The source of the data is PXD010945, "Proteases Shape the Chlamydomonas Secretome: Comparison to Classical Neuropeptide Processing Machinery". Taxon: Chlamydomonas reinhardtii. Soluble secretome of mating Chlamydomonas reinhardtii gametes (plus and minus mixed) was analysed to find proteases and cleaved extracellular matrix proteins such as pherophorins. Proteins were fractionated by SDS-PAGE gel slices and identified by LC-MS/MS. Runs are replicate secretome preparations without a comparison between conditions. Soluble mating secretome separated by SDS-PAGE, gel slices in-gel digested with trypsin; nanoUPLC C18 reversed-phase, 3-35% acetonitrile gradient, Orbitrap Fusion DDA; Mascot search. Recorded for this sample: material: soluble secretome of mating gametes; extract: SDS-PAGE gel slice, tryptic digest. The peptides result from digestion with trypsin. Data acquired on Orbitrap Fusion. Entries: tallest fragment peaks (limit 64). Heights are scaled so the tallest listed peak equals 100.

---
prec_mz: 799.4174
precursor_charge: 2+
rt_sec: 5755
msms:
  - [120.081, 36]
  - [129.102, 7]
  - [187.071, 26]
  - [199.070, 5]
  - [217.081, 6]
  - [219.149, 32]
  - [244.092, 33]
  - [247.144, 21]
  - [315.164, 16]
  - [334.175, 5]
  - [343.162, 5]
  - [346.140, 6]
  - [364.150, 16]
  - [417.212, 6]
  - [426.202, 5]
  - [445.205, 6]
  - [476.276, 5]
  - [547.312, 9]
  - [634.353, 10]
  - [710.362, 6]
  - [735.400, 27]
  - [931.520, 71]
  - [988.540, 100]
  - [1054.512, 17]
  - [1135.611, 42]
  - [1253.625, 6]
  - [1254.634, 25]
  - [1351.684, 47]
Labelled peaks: 634.353 -> y6, 735.400 -> y7 +T, 931.520 -> y9 +PV, 988.540 -> y10 +G, 1135.611 -> y11 +F, 1351.684 -> y13 +SE, 247.144 -> b2 +VF, 334.175 -> b3 +S, 445.205 -> b4-H2O, 219.149 -> a2, 199.070 -> internal SE-H2O, 217.081 -> internal SE, 346.140 -> internal FSE-H2O, 364.150 -> internal FSE, 120.081 -> immonium F
Interpretation: VFSEFGPVTSASITR [firm, 99%]
Modifications: none | Molecular formula: C72H112N18O23 | Calculated monoisotopic mass: 1596.8148 Da | Mass error: +3.4 ppm | Share of listed intensity explained: 72% | Bonds covered: 7 of 14 | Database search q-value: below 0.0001 | Precursor neutral mass: 1596.820 Da | Stretches of unproven order: V1-F2, P7-V8, S10-R15